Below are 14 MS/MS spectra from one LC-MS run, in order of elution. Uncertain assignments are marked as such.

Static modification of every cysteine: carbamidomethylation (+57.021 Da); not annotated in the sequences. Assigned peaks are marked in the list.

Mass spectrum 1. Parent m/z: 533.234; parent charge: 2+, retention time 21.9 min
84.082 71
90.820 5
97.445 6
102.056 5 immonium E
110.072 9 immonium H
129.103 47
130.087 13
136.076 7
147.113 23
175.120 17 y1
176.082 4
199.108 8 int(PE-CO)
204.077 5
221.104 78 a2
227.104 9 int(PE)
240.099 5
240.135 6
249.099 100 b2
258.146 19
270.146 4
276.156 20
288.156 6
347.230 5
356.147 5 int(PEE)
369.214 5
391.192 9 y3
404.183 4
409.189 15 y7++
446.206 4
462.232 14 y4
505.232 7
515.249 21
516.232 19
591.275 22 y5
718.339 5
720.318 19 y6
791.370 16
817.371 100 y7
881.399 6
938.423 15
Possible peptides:
  [-17.0265]-QHPEEASER, confident, 99%
Formula: C43H64N14O18; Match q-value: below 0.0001; Order not shown by the fragments: Q1-H2, S7-E8

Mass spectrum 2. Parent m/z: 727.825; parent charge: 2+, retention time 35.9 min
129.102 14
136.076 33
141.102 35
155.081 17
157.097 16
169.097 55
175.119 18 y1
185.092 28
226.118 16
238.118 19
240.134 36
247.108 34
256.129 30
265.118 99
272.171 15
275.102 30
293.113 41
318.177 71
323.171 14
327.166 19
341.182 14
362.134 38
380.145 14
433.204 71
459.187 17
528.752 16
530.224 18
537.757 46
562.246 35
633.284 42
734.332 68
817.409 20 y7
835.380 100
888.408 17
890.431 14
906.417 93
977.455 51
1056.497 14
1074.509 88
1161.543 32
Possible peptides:
  ASNAM[+15.9949]M[+15.9949]SNNDLVR, tentative, 60%

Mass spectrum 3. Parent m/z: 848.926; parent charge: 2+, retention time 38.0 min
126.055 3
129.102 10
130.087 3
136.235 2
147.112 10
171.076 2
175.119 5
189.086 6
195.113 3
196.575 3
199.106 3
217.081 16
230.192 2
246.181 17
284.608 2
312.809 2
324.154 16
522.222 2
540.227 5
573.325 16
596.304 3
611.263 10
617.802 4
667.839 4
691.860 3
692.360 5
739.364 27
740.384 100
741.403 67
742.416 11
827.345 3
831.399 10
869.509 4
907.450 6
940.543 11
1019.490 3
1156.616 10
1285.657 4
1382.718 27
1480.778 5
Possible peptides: no confident match

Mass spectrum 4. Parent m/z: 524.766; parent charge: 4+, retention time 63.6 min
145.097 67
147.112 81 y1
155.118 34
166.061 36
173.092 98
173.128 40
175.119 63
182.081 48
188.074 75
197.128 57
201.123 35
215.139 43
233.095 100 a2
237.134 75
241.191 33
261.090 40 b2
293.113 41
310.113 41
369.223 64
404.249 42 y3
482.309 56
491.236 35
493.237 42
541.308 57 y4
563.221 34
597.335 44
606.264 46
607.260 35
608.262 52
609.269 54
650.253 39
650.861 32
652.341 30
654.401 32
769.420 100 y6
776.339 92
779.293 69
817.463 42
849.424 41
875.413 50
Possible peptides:
  MESSINHISQTVDIHKEK, fairly confident, 90%
Formula: C88H146N26O31S; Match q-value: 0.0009; Order not shown by the fragments: M1-E2, S3-V12, D13-I14, K16-E17

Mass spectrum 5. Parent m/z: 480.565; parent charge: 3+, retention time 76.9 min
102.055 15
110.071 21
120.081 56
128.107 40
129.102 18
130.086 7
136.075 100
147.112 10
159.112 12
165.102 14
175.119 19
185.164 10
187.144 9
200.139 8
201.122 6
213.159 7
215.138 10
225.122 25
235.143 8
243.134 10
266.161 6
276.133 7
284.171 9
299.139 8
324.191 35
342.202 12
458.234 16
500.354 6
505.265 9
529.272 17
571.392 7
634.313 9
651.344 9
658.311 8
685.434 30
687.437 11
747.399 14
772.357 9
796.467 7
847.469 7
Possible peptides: unassigned

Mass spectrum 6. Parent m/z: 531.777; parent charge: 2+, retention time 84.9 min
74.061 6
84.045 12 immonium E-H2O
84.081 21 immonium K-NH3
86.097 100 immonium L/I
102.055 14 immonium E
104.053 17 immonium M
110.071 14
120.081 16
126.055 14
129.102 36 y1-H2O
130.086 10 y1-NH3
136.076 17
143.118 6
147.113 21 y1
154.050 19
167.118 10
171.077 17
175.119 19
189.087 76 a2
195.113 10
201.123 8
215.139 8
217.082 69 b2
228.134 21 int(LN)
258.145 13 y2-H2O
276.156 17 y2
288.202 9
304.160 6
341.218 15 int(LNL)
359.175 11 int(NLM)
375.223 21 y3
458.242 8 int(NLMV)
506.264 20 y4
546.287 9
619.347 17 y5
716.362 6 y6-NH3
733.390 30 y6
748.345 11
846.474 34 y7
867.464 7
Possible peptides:
  SELNLMVEK, confident, 99%
Formula: C45H79N11O16S; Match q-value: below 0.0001; Order not shown by the fragments: S1-E2

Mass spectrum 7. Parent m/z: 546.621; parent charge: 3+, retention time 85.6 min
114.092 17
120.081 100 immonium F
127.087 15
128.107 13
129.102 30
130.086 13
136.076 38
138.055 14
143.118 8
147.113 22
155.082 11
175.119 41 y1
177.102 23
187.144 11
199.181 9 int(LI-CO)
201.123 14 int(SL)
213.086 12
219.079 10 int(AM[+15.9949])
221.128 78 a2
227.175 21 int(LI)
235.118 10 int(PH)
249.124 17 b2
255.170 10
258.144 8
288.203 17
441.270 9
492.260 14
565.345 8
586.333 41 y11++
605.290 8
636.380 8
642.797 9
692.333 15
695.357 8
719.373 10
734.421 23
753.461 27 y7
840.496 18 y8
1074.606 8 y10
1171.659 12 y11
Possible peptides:
  TFAM[+15.9949]PPHSPSLIAPR, fairly confident, 90%
Formula: C74H116N20O20S; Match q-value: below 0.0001; Order not shown by the fragments: T1-F2, A3-M4, P6-H7, P9-P14

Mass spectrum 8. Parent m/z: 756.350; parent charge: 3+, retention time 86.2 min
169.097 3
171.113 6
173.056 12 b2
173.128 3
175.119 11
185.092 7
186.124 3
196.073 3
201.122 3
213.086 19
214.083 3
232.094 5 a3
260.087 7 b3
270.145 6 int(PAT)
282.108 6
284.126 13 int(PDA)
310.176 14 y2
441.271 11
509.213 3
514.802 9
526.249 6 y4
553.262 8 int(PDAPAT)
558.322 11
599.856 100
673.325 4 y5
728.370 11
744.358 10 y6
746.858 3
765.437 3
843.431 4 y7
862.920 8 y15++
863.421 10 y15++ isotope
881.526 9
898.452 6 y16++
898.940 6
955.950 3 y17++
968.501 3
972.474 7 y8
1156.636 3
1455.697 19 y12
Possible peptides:
  DGSPDAPATPEKEEVAFSEYK, confident, 99%
Formula: C99H147N23O38; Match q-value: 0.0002; Order not shown by the fragments: D1-G2, P7-T9, P10-E13, S18-E19, Y20-K21

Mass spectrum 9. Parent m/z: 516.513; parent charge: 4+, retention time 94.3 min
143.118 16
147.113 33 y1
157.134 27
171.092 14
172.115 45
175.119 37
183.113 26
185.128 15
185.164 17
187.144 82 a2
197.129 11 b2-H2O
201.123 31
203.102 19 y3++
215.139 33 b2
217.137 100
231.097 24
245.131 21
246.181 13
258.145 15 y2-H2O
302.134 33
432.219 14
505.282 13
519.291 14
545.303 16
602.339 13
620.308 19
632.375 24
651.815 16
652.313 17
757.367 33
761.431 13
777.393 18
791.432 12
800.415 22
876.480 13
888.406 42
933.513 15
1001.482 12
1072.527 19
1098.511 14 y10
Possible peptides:
  TLLALGCHVGIADEHAEEK, tentative, 60%

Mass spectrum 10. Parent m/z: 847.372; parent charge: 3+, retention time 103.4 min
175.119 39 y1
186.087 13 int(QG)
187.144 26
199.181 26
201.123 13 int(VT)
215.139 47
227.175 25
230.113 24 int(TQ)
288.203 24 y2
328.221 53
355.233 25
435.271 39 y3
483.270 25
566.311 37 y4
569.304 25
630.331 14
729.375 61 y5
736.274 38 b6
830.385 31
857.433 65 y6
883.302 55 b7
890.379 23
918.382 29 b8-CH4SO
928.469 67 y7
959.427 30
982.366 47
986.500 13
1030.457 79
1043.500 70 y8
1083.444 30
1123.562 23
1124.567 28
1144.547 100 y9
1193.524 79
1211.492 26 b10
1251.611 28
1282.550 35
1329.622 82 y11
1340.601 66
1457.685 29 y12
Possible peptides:
  M[+15.9949]RDMGEM[+15.9949]VTQGQTDAQYMFLR, tentative, 50%
  MRDM[+15.9949]GEM[+15.9949]VTQGQTDAQYMFLR, tentative, 45%
Too few site-determining ions to place the modification firmly.

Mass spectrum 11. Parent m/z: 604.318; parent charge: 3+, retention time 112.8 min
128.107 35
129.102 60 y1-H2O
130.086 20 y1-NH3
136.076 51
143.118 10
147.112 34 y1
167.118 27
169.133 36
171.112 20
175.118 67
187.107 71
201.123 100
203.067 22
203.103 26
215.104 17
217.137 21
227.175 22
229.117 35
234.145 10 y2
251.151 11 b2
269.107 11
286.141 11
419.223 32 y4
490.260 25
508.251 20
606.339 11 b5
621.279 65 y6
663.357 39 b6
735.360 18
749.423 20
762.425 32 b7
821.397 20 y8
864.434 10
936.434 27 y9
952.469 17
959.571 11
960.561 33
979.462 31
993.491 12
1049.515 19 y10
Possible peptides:
  LHNLQGVLDSLSDGQSK, fairly confident, 90%
Formula: C76H127N23O28; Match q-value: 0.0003; Order not shown by the fragments: L1-H2, N3-Q5, S10-L11, S12-D13, G14-Q15

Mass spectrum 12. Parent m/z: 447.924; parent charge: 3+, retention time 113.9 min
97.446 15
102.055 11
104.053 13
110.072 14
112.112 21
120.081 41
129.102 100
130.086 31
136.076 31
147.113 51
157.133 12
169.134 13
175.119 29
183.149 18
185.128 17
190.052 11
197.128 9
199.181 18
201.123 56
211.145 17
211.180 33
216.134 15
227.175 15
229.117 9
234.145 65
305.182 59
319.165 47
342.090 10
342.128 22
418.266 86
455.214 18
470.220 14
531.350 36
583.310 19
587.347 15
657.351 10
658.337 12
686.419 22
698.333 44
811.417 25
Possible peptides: not identified

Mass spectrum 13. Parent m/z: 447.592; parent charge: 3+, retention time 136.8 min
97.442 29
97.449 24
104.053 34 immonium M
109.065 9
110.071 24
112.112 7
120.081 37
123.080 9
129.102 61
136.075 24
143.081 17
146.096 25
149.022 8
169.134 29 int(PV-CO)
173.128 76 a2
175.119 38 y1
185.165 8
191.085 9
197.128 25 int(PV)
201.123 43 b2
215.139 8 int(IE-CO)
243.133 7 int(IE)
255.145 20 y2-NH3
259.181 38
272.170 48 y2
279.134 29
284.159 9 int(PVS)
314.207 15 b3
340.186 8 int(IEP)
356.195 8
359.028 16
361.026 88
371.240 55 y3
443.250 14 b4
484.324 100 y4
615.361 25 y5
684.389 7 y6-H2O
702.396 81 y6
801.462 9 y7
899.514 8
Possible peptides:
  SLIEPVSMIVPR, confident, 99%
Formula: C60H105N15O17S; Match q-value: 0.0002; Order not shown by the fragments: S1-L2

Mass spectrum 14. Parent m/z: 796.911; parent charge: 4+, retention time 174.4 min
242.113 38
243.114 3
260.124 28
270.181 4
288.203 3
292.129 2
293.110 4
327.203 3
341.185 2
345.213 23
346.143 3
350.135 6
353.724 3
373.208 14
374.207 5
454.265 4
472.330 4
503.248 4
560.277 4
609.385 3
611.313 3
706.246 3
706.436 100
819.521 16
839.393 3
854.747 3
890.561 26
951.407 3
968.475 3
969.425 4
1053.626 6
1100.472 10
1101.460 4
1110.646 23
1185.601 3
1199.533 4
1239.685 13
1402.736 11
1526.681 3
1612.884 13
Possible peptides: unassigned

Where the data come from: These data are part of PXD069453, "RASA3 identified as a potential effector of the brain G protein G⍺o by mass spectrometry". The material is from Mus musculus. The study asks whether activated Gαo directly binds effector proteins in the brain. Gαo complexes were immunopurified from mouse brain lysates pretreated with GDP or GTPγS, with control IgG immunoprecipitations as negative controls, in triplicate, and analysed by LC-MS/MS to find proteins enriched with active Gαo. Digestion: trypsin. Mass spectrometer: Q Exactive Plus. Fragmentation method: HCD.